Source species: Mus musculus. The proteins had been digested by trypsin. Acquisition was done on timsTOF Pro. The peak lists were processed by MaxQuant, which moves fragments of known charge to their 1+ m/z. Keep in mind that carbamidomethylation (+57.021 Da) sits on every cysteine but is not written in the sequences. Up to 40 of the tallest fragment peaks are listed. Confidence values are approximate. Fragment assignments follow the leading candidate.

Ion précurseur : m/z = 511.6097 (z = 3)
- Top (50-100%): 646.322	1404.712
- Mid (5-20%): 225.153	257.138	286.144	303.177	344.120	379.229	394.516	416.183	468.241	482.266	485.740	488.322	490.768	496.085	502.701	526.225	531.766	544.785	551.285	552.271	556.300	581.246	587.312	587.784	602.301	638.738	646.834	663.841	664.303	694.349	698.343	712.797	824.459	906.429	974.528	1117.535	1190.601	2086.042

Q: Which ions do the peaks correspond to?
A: y(2) = 303.177 | y(5) = 664.303 | y(7) = 906.429 | y(8)²⁺ = 531.766 | y(9) = 1190.601 | y(10)²⁺ = 646.322 | y(11) = 1404.712 | y(2)-NH3 = 286.144 | y(11)-NH3²⁺ = 694.349 | b(8)-H2O²⁺ = 490.768 | b(9)-H2O²⁺ = 556.300

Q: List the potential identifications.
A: KLTQRLEEMTQR, 0.99

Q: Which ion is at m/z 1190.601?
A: The ion y(9) accounts for m/z 1190.601: the last 9 residues (QRLEEMTQR), charge 1+.

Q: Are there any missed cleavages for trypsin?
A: The chain stayed uncut after K1 and R5, which makes 2.

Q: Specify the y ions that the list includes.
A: y2, y5, y7, y8, y9, y10 and y11.